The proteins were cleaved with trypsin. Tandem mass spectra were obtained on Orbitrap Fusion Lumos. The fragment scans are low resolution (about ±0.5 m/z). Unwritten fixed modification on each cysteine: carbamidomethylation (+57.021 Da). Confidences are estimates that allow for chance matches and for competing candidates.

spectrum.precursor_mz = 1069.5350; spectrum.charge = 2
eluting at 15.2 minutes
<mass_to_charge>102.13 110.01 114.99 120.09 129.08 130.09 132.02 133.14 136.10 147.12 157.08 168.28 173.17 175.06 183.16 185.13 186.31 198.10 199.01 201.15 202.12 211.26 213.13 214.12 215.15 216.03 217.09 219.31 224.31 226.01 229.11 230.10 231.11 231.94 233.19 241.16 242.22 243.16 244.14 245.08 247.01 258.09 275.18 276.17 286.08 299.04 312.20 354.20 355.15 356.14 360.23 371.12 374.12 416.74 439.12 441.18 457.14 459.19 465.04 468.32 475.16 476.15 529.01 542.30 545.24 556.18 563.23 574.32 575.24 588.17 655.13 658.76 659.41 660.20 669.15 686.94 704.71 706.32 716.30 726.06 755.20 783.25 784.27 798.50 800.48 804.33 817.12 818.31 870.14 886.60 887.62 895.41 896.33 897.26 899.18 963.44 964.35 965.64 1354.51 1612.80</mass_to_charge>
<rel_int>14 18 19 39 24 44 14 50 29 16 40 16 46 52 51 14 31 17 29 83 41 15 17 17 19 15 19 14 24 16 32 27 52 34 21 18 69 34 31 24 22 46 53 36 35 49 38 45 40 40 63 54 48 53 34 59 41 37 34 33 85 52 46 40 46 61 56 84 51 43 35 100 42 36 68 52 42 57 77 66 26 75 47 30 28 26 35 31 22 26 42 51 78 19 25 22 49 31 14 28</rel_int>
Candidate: VTEEDIVELFCVCGALKR
Conf.: very high, 98%
Mods: only the fixed ones
Chemical formula: C92H152N24O30S2
Theoretical neutral mass: 2137.0548 Da
Precursor mass error: +0.3 ppm
Share of listed intensity explained: 18%
Cleavages seen: 5 of 17
Order not shown by the fragments: V1-T2, I6-F10, C11-K17
Labelled peaks:
120.09 → F immonium
157.08 → y1-H2O
173.17 → a2
175.06 → y1
183.16 → b2-H2O
201.15 → b2
312.20 → b3-H2O
441.18 → b4-H2O
459.19 → b4
556.18 → b5-H2O or y9++
574.32 → b5
783.25 → y13++
963.44 → y8